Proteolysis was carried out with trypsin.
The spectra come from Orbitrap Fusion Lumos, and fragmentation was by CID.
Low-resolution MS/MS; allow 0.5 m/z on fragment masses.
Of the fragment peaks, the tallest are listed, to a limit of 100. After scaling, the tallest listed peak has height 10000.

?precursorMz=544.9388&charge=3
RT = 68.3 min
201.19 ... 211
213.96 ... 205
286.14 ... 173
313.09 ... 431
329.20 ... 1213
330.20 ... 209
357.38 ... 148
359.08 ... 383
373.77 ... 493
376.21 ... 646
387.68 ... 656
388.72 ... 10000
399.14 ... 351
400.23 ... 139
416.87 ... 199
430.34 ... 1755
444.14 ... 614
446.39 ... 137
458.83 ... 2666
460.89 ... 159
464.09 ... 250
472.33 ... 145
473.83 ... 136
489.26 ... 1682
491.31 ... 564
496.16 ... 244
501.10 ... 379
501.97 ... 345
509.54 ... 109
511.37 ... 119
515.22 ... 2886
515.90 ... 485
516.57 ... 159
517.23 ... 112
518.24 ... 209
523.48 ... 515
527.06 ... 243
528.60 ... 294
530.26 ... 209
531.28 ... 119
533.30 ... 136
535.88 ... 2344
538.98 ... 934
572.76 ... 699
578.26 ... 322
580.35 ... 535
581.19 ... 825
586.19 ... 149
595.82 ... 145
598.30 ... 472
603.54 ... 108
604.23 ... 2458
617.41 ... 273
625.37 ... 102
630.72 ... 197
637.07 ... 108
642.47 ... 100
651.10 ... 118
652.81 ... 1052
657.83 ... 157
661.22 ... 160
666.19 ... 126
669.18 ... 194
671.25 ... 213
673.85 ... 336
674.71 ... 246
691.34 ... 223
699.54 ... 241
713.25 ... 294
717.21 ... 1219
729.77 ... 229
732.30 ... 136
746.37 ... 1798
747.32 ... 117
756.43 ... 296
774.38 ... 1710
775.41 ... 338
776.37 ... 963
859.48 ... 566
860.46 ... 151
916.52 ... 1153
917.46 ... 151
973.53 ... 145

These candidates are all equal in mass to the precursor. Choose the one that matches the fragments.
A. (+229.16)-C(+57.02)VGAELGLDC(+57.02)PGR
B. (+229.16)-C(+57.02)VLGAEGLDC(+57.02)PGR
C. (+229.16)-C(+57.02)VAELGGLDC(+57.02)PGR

A ((+229.16)-C(+57.02)VGAELGLDC(+57.02)PGR). A count of matched b and y ions gives 13 for A, 11 for B and 11 for C.

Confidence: almost certain
Marked peaks:
329.20  y_3
604.23  y_5
717.21  y_6
359.08  y_6++
774.38  y_7
387.68  y_7++
444.14  y_8++
617.41  b_4
746.37  b_5
859.48  b_6
430.34  b_6++
916.52  b_7
458.83  b_7++
515.22  b_8++
652.81  b_10++
518.24  a_3
489.26  y_4 or b_2
538.98  prec-H2O+++
747.32  b_5 isotope
775.41  y_7 isotope
860.46  b_6 isotope
917.46  b_7 isotope